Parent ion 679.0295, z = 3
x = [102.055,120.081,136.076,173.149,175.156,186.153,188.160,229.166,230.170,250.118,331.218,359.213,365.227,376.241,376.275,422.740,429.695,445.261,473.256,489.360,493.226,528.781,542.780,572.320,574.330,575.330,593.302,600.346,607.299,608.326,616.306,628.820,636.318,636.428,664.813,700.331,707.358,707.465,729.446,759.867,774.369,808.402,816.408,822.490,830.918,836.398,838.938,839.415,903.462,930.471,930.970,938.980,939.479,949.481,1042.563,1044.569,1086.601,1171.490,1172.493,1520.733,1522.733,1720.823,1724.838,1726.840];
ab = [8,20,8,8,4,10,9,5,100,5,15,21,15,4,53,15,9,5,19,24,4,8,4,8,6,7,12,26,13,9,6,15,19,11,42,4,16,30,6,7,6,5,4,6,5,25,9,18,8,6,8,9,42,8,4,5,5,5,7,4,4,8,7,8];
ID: [TMT6plex]-ENYAELLEDAFLK[TMT6plex] and a sodium ion in place of a proton (+21.982 Da), position not fixed by the fragments - 0.90
Source protein: Collagen alpha-1(VI) chain (COL6A1, P12109)
What each peak is:
102.055 → imm. E
120.081 → imm. F
136.076 → imm. Y
230.170 → cleaved tag
331.218 → a_1
359.213 → b_1
376.275 → y_1
422.740 → y_5^2+
445.261 → a_2
473.256 → b_2
489.360 → y_2
493.226 → int. LLED[Cation:Na]
600.346 → y_8^2+
608.326 → a_3
636.318 → b_3
636.428 → y_3
707.358 → b_4
707.465 → y_4
808.402 → a_5
836.398 → b_5
838.938 → y_12^2+
949.481 → b_6
1086.601 → y_7

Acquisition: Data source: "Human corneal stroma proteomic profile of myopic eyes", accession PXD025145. Origin (species): Homo sapiens. Cross-sectional case-control study comparing the corneal stroma proteome of eyes with low versus high myopia, using lenticules removed during small incision lenticule extraction surgery. Nine eyes per group were pooled into three mixtures per group, labelled with TMT and analysed together in one multiplex split into fractions; key proteins were validated by PRM. Recorded for this sample: run type: fraction series; material: corneal stroma tissue (surgical lenticule); clinical group: myopia; tmt channels: low myopia (3 pools) and high myopia (3 pools); fraction: fraction 5. Digestion protease: trypsin. Instrument and fragmentation method: Q Exactive, HCD.